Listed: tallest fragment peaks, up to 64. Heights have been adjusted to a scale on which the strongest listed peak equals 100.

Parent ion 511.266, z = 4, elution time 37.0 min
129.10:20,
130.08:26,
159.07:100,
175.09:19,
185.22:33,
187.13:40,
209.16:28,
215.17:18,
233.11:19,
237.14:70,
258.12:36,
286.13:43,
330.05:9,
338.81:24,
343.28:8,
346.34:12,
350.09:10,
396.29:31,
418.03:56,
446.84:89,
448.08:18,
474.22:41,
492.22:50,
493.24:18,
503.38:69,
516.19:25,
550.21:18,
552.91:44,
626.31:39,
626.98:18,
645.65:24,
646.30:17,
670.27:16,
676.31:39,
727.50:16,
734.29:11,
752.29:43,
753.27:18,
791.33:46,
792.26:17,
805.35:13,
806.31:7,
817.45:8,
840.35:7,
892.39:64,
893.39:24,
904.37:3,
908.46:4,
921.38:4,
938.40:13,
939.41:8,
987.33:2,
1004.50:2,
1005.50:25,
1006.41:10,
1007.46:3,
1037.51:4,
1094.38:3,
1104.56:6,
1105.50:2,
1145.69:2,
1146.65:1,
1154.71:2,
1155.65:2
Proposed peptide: HVPGTPYWVITN[Deamidated]TNTGRK
Posterior probability: 98%
Other contenders: none close
Molecular formula: C92H140N26O27; Theoretical neutral mass: 2041.0381 Da; Cleavages seen: 9 of 17; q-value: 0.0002; Observed mass: 2041.035 Da; Residues whose order the peaks leave open: H1-V2, P3-T5, T13-K18
Peaks accounted for:
m/z 129.10: y1-H2O
m/z 130.08: y1-NH3
m/z 159.07: immonium W
m/z 209.16: a2
m/z 237.14: b2
m/z 286.13: y2-NH3 or b6-H2O^2
m/z 338.81: y6^2
m/z 396.29: y7^2
m/z 446.84: y8^2
m/z 474.22: b5-H2O
m/z 492.22: b5
m/z 493.24: b5 13C
m/z 503.38: y9^2
m/z 552.91: y10^2
m/z 626.31: b11^2
m/z 645.65: y11^2
m/z 676.31: y6
m/z 727.50: y12^2
m/z 734.29: b13^2 or b7-H2O
m/z 752.29: b7
m/z 753.27: b7 13C
m/z 791.33: y7
m/z 792.26: y7 13C
m/z 817.45: y14-H2O^2
m/z 892.39: y8
m/z 893.39: y8 13C
m/z 921.38: b8-NH3
m/z 938.40: b8
m/z 1005.50: y9
m/z 1006.41: y9 13C
m/z 1037.51: b9
m/z 1104.56: y10
m/z 1105.50: y10 13C

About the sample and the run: Proteins were proteolysed with trypsin. Fragmentation: HCD; instrument: Orbitrap Fusion. Low-resolution MS/MS; allow 0.5 m/z on fragment masses.